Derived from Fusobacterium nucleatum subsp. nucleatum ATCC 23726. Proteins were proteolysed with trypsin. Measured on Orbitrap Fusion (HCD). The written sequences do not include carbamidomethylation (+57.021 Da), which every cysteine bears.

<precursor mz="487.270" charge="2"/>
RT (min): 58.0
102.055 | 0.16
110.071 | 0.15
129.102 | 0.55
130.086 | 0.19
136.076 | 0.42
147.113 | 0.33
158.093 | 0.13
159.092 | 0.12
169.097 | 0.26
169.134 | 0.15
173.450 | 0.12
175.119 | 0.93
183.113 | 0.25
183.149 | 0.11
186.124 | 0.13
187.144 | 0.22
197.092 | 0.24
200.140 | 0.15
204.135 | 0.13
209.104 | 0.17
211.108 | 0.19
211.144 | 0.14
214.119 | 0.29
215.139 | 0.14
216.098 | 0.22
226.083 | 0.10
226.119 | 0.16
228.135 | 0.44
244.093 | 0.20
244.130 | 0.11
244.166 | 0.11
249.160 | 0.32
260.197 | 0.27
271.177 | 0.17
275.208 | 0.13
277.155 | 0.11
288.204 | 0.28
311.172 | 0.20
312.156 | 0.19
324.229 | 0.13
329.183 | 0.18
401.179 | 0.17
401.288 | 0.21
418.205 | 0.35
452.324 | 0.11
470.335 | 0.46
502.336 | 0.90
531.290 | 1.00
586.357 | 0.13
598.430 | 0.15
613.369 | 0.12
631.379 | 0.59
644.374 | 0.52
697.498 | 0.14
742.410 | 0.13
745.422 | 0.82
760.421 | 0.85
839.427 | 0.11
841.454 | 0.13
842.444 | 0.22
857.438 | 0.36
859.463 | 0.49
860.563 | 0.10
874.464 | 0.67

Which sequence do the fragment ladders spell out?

Precursor neutral mass is 972.525 Da (m/z 487.270, charge state 2+).

Take water plus a proton (19.018) as the start and read the y series from the C-terminus:
y1 175.119: +156.101 = R
y2 288.204: +113.085 = L/I
y3 401.288: +113.084 = L/I
y4 502.336: +101.048 = T
y5 631.379: +129.043 = E
y6 760.421: +129.042 = E
y7 874.464: +114.043 = N
Remainder from the last y ion to MH+: 99.07 = V

With a calculated mass of 972.524 Da, VNEETLLR is the matched peptide. These steps cannot tell L from I.

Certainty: 99%
Annotated peaks: 102.055 immonium E, 158.093 y1-NH3, 175.119 y1, 186.124 a2, 197.092 b2-NH3, 214.119 b2, 271.177 y2-NH3, 288.204 y2, 401.288 y3, 502.336 y4, 613.369 y5-H2O, 631.379 y5, 742.410 y6-H2O, 760.421 y6, 857.438 y7-NH3, 874.464 y7
Apparently also in the isolation window: INTILNER [z=2] - 228.135 b2, 329.183 b3, 418.205 y3, 531.290 y4, 644.374 y5, 745.422 y6, 859.463 y7